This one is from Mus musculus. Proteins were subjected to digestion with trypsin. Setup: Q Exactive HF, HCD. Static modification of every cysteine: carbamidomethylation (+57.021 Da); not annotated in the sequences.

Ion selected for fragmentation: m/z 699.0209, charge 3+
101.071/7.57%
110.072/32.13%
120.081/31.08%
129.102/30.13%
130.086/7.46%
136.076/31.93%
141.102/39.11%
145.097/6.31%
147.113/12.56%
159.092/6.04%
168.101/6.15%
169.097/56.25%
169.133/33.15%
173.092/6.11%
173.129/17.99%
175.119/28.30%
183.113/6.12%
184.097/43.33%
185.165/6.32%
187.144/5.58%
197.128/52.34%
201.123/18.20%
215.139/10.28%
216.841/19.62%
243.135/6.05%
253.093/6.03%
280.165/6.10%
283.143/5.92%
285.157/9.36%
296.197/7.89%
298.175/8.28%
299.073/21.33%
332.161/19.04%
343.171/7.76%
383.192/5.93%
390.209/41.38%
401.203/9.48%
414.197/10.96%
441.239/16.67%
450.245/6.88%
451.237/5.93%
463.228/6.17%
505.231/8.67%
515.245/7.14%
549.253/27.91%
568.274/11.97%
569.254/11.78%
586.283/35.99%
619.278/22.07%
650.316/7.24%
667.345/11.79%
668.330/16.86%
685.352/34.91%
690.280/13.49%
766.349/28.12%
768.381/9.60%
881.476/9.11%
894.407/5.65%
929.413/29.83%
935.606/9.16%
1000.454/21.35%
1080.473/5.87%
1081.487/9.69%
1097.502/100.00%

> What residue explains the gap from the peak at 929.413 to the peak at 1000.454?
For a gap of 71.041, the match is alanine (A), with residue mass 71.037.

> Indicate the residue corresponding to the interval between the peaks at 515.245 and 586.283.
Taking the difference yields 71.038, in agreement with alanine (A), residue mass 71.037.

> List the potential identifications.
  TAK(+100.02)NAVITVPAYFNDSQR (prob. 0.90)

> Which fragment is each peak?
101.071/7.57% imm Q
110.072/32.13% unknown
120.081/31.08% imm F
129.102/30.13% unknown
130.086/7.46% unknown
136.076/31.93% imm Y
141.102/39.11% int(PA-CO)
145.097/6.31% a2
147.113/12.56% unknown
159.092/6.04% unknown
168.101/6.15% unknown
169.097/56.25% int(PA)
169.133/33.15% int(VP-CO)
173.092/6.11% b2
173.129/17.99% int(TV-CO)
175.119/28.30% y1
183.113/6.12% int(TV-H2O)
184.097/43.33% unknown
185.165/6.32% unknown
187.144/5.58% int(IT-CO)
197.128/52.34% int(VP)
201.123/18.20% int(TV)
215.139/10.28% int(IT)
216.841/19.62% unknown
243.135/6.05% unknown
253.093/6.03% unknown
280.165/6.10% int(TVP-H2O)
283.143/5.92% unknown
285.157/9.36% int(NAV)
296.197/7.89% unknown
298.175/8.28% int(TVP)
299.073/21.33% unknown
332.161/19.04% int(PAY)
343.171/7.76% unknown
383.192/5.93% b3-H2O
390.209/41.38% y3
401.203/9.48% b3
414.197/10.96% int(AK(+100.02)N)
441.239/16.67% b8-H2O 2+
450.245/6.88% b8 2+
451.237/5.93% unknown
463.228/6.17% unknown
505.231/8.67% y4
515.245/7.14% b4
549.253/27.91% y9 2+
568.274/11.97% b5-H2O
569.254/11.78% b5-NH3
586.283/35.99% b5
619.278/22.07% y5
650.316/7.24% unknown
667.345/11.79% b6-H2O
668.330/16.86% b6-NH3
685.352/34.91% b6
690.280/13.49% unknown
766.349/28.12% y6
768.381/9.60% unknown
881.476/9.11% b8-H2O
894.407/5.65% unknown
929.413/29.83% y7
935.606/9.16% unknown
1000.454/21.35% y8
1080.473/5.87% y9-NH3
1081.487/9.69% unknown
1097.502/100.00% y9

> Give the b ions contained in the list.
b2, b3, b4, b5, b6 and b8.